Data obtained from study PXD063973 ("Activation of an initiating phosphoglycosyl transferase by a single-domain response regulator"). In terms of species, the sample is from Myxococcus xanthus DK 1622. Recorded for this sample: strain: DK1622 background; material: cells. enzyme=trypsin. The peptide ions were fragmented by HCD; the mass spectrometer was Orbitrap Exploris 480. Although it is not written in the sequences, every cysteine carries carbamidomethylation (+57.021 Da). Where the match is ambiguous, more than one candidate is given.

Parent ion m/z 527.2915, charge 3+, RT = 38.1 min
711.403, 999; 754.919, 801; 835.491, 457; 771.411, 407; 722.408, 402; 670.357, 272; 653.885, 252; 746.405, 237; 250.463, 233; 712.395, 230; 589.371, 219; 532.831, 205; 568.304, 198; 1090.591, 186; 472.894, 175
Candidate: ASDELTKIFESLVK (very strong)
PTMs: none; Share of listed intensity explained: 68%; Bond coverage: 7 of 13; Neutral mass: 1578.853 Da; Order not shown by the fragments: T6-K7, F9-K14
Fragment matches: 711.40 -> y12²⁺, 754.92 -> y13²⁺, 835.49 -> y7, 722.41 -> y6, 653.89 -> y11²⁺, 746.41 -> y13-NH3²⁺, 589.37 -> y10²⁺, 532.83 -> y9²⁺